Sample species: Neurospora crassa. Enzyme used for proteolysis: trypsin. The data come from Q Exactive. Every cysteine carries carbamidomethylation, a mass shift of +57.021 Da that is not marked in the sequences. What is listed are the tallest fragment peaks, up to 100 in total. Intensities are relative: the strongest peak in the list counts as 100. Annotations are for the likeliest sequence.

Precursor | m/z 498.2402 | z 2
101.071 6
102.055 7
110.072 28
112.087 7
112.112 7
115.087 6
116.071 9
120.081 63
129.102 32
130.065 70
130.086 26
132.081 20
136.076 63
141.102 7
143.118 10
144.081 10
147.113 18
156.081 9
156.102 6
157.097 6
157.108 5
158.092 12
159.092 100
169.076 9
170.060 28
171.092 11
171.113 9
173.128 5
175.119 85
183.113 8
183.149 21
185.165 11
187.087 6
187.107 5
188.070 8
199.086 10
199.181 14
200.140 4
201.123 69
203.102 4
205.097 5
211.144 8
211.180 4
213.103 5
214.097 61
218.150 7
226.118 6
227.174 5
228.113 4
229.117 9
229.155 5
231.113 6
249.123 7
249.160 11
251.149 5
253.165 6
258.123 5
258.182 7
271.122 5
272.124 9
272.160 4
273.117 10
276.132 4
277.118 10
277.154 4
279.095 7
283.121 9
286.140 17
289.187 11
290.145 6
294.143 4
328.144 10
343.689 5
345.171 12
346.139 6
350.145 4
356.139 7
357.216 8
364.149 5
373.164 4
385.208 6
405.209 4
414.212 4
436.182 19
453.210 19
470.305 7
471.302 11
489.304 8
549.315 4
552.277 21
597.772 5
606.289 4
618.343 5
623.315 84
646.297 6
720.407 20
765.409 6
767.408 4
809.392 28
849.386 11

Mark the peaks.
175.12 = y_1; 290.15 = y_2; 453.21 = y_3; 552.28 = y_4; 623.32 = y_5; 809.39 = y_6; 373.16 = b_2; 157.11 = y_1-H2O; 158.09 = y_1-NH3; 273.12 = y_2-NH3; 436.18 = y_3-NH3; 606.29 = y_5-NH3; 345.17 = a_2; 112.09 = Imm-R-NH3; 136.08 = Imm-Y; 159.09 = Imm-W

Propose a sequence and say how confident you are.
#1 WWAVYDR (confident, 99%)

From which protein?
Glycogenin (gnn, V5ILS6), residues 241 to 247.

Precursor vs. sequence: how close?
Error -0.3 ppm vs. calculated m/z 498.2403.

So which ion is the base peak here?
Assignment for m/z 159.092: Imm-W, i.e. the immonium ion of tryptophan.